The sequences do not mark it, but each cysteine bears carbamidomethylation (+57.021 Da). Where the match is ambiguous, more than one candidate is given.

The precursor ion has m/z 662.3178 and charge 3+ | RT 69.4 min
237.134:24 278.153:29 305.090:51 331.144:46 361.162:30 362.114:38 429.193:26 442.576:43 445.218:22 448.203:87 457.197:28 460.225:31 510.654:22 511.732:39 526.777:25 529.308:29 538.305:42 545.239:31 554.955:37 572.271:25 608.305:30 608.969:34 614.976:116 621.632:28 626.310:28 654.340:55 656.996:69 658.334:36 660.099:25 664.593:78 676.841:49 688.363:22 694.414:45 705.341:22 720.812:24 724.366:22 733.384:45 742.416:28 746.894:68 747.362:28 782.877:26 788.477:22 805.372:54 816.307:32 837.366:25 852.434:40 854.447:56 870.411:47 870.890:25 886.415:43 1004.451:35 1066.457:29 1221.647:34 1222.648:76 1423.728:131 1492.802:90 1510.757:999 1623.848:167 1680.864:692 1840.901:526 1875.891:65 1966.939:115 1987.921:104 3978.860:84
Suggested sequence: SGCGISAMAVMRPEFIMK
P(correct): 99%
Mods: only the fixed ones
Mass error: -4.4 ppm
Intensity explained: 55%
Bonds covered: 9 of 17
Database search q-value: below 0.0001
Stretches of unproven order: S1-G2, A9-E14, F15-I16, M17-K18
Peak annotations:
278.153 → y2
538.305 → y4
1221.647 → y10
676.841 → y11^2
1423.728 → y12
1510.757 → y13
1623.848 → y14
1680.864 → y15
1840.901 → y16
305.090 → b3
362.114 → b4
331.144 → internal CGI

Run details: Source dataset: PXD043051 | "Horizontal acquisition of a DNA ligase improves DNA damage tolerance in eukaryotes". Sample from Adineta vaga. Digested with trypsin. Instrument = timsTOF Pro.